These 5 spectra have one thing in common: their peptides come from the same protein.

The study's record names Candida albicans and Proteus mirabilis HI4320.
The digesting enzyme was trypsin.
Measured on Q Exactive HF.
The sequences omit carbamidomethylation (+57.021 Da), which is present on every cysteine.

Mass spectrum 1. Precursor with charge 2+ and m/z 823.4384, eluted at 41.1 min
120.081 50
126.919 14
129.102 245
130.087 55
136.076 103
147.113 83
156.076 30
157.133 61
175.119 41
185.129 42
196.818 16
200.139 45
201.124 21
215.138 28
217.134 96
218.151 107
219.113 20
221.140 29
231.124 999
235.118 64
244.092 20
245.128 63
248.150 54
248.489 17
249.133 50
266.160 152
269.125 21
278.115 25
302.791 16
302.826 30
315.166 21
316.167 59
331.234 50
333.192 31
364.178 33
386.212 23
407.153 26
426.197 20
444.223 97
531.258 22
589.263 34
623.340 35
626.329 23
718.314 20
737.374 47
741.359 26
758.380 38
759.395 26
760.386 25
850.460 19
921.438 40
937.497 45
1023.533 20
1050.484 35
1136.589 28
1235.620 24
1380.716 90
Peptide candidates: {"KHPFAQSLNYEIAK": "99%"}
Identified fragments: 129.102 [y1-H2O] | 266.160 [b2] | 218.151 [y2] | 136.076 [imm(Y)] | 444.223 [PFAQ internal] | 1380.716 [y12] | 147.113 [y1] | 316.167 [PFA internal] | 130.087 [y1-NH3] | 248.150 [b2-H2O] | 249.133 [b2-NH3] | 120.081 [imm(F)] | 331.234 [y3] | 737.374 [y6] | 937.497 [y8] | 200.139 [y2-H2O] | 623.340 [y5] | 1136.589 [y10] | 759.395 [y13++] | 407.153 [NYE internal] | 531.258 [PFAQS internal] | 315.166 [SLN internal] | 201.124 [y2-NH3] | 1023.533 [b9] | 850.460 [y7]

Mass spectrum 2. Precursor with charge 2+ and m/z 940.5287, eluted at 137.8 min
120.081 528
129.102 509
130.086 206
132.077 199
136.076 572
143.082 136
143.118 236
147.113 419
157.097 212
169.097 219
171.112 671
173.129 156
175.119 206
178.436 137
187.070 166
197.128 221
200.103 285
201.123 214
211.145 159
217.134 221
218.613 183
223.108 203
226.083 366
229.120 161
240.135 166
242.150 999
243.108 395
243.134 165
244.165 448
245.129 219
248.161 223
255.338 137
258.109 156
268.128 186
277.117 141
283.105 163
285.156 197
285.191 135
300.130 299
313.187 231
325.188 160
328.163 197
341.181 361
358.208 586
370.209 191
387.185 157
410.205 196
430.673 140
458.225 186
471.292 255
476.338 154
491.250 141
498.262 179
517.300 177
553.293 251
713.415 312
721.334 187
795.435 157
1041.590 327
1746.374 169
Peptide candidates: {"VAAAQGVELGTGIELINPK": "99%"}
Identified fragments: 242.150 [b3] | 171.112 [b2] | 358.208 [y3] | 129.102 [y1-H2O] | 244.165 [y2] | 147.113 [y1] | 341.181 [y3-NH3] | 1041.590 [y10] | 713.415 [y6] | 471.292 [y4] | 143.118 [a2] | 313.187 [b4] | 130.086 [y1-NH3] | 285.156 [QGV internal] | 328.163 [AAQG internal] | 498.262 [b6] | 325.188 [INP internal] | 285.191 [a4]

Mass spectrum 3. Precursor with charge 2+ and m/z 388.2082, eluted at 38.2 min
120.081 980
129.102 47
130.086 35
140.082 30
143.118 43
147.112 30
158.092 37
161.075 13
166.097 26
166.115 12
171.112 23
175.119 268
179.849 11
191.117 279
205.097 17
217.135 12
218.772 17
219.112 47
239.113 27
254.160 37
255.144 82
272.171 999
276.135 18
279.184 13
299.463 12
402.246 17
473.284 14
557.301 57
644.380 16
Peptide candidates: {"AFGIDPR": "90%"}
Identified fragments: 272.171 [y2] | 120.081 [imm(F)] | 191.117 [a2] | 175.119 [y1] | 255.144 [y2-NH3] | 557.301 [y5] | 219.112 [b2] | 143.118 [GI-CO internal] | 254.160 [y2-H2O] | 158.092 [y1-NH3] | 171.112 [GI internal] | 276.135 [b3] | 205.097 [FG internal]

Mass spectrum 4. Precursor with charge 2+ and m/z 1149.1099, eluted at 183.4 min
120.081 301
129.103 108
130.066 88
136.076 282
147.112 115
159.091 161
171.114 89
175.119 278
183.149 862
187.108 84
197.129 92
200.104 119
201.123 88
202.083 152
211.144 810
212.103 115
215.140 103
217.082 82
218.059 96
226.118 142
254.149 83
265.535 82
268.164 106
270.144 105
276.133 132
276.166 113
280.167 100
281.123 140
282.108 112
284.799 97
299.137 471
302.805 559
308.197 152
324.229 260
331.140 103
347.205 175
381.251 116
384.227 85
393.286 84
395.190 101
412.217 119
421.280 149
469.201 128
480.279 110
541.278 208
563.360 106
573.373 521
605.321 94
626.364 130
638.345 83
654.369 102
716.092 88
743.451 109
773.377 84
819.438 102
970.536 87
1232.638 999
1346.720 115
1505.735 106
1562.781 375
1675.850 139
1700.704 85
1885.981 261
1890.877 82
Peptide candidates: {"NSPLPLLGCIPWNFDLIATR": "99%"}
Identified fragments: 1232.638 [y10] | 183.149 [PL-CO internal] | 211.144 [PL internal] | 573.373 [y5] | 299.137 [b3] | 1562.781 [y13] | 120.081 [imm(F)] | 175.119 [y1] | 1885.981 [y16] | 324.229 [LPL internal] | 541.278 [PLLGC internal] | 347.205 [y3] | 159.091 [imm(W)] | 308.197 [PLP internal] | 202.083 [b2] | 421.280 [PLPL internal] | 281.123 [b3-H2O] | 1675.850 [y14] | 412.217 [b4] | 381.251 [PLLG internal] | 276.166 [y2] | 282.108 [b3-NH3] | 1505.735 [y12] | 331.140 [LGC internal] | 395.190 [b4-NH3] | 218.059 [GC internal] | 605.321 [b6-NH3] | 171.114 [LG internal] | 384.227 [a4] | 773.377 [y13-NH3++]

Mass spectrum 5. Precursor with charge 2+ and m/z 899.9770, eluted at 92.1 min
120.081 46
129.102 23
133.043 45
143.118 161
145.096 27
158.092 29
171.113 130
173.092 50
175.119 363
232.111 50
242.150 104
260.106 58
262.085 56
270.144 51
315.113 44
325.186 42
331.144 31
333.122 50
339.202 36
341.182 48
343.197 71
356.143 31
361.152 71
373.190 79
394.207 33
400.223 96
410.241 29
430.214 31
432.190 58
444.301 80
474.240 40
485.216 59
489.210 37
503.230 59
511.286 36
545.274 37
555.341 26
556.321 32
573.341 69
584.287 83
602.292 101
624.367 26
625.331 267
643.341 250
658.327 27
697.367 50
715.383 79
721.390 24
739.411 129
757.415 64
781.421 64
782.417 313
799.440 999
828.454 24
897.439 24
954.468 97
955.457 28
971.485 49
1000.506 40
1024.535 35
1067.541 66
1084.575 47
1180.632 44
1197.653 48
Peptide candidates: {"GIATCVLLGDPEEIRR": "99%"}
Identified fragments: 799.440 [y6] | 175.119 [y1] | 782.417 [y6-NH3] | 625.331 [PEEIR internal] | 143.118 [a2] | 171.113 [b2] | 242.150 [b3] | 602.292 [b6] | 954.468 [y8-NH3] | 584.287 [b6-H2O] | 444.301 [y3] | 373.190 [CVL internal] | 715.383 [b7] | 361.152 [TCV internal] | 343.197 [b4] | 573.341 [y4] | 1067.541 [y9-NH3] | 781.421 [y6-H2O] | 503.230 [b5] | 485.216 [b5-H2O] | 260.106 [CV internal] | 432.190 [ATCV internal] | 262.085 [TC internal] | 333.122 [ATC internal] | 697.367 [b7-H2O] | 173.092 [AT internal] | 232.111 [CV-CO internal] | 971.485 [y8] | 1197.653 [y10] | 1084.575 [y9] | 133.043 [imm(C(cam))] | 315.113 [ATC-H2O internal] | 1180.632 [y10-NH3] | 325.186 [b4-H2O] | 474.240 [TCVL internal] | 1000.506 [b10] | 556.321 [y4-NH3] | 356.143 [PEE internal] | 158.092 [y1-NH3] | 145.096 [AT-CO internal] | 555.341 [y4-H2O] | 828.454 [b8] | 897.439 [y7-NH3]

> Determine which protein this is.
Phosphate acetyltransferase (pta, B4EZE0, Proteus mirabilis).

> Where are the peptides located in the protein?
KHPFAQSLNYEIAK (113-126), NSPLPLLGCIPWNFDLIATR (210-229), GIATCVLLGDPEEIRR (426-441), VAAAQGVELGTGIELINPK (442-460), AFGIDPR (577-583).

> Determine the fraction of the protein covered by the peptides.
Coverage by residue: 76 of 714 (11%).